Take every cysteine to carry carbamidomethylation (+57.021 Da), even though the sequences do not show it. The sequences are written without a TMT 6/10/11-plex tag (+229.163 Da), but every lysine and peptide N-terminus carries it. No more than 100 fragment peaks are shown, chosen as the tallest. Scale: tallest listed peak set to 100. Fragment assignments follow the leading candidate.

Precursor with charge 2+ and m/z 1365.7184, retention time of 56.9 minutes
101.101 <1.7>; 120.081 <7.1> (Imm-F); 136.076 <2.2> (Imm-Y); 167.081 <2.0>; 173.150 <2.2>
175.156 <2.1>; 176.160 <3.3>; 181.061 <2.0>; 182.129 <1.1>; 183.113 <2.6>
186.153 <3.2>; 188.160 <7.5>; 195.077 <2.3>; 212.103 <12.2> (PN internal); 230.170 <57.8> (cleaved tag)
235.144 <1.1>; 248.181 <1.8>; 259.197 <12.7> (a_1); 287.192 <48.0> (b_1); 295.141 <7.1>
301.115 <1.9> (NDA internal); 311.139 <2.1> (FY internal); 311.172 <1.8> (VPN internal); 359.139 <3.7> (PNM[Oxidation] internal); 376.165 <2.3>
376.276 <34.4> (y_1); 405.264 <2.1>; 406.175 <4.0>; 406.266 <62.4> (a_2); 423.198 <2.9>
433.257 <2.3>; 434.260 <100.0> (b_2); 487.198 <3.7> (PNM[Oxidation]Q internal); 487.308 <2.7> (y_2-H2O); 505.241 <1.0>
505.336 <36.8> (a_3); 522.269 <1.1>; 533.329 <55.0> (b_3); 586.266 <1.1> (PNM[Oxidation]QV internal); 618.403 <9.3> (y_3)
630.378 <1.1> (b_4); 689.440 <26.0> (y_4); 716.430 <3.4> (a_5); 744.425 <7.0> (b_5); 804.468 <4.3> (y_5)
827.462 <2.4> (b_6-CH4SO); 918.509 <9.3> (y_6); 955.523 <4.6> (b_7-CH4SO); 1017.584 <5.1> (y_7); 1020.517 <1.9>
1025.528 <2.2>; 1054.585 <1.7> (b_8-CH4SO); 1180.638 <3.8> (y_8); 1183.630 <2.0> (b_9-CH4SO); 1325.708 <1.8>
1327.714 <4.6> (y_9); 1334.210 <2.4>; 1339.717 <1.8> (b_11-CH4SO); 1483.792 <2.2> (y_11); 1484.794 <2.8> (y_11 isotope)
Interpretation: GFVPNM[Oxidation]QVEGVFYVNDALEK
How sure: 0.99
Mods: oxidation on M6
Calculated monoisotopic mass: 2729.4140 Da
Precursor mass error: +3.0 ppm
Bond coverage: 14 of 19
Protein match: RNA-splicing ligase RtcB homolog (Rtcb, Q99LF4)
Residues: 25-44
Precursor neutral mass: 2729.422 Da

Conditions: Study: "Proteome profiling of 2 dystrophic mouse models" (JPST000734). The sample comes from Mus musculus. Muscle cryosections lysed in SDS, filter-aided digestion with trypsin, TMT10plex labelling, IPG-IEF pH 3.7-4.9 peptide fractionation; nanoLC C18 with DMSO/formic acid gradient, Q Exactive data-dependent top-5 HCD. Experimental condition: strain: C57BL/6 background; material: tibialis anterior muscle; health: mixed: healthy and Duchenne muscular dystrophy models; time: 16 weeks of age; multiplexed genotypes: wild type, mdx, mdx52 (3 mice each); fraction: IEF fraction 33. Enzymatic digestion was performed using trypsin. MS instrument: Q Exactive | fragmentation: HCD.